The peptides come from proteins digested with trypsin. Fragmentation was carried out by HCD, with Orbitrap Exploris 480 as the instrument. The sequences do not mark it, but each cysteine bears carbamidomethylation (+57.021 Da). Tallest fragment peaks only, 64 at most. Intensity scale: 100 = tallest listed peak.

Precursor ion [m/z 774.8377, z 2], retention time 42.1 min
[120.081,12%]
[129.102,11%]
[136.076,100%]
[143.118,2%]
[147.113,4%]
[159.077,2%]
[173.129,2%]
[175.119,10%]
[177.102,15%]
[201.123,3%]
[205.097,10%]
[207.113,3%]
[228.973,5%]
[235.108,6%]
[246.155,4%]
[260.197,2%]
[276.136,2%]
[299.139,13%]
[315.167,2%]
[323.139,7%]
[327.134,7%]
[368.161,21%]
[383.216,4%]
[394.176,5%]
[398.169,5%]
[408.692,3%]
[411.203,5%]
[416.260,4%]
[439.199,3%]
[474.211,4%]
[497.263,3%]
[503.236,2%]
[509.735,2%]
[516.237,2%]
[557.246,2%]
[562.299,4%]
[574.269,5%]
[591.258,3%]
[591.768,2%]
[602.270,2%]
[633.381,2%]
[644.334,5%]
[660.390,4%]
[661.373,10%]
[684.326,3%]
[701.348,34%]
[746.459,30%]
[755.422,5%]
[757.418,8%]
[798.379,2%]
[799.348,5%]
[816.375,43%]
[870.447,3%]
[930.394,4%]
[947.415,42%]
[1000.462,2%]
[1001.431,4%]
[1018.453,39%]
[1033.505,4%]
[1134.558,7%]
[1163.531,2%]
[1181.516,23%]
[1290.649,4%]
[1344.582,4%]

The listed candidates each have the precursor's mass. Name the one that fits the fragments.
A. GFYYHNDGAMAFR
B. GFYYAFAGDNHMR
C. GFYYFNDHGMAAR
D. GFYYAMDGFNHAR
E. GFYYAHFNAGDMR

GFYYAMDGFNHAR (D). Counting the matched b and y ions gives 8 for A, 11 for B, 9 for C, 16 for D and 11 for E.

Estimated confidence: secure, 99%
Fragment annotation:
120.081: immonium F
136.076: immonium Y
175.119: y1
177.102: a2
205.097: b2
207.113: int. YA-CO
235.108: int. YA
246.155: y2
299.139: int. YY-CO
327.134: int. YY
368.161: b3
383.216: y3
398.169: int. YYA
408.692: y7^2
474.211: y8^2
497.263: y4
509.735: y9^2
591.258: y10^2
684.326: y6-NH3
701.348: y6
799.348: y7-NH3
816.375: y7
930.394: y8-NH3
947.415: y8
1001.431: y9-NH3
1018.453: y9
1181.516: y10
1344.582: y11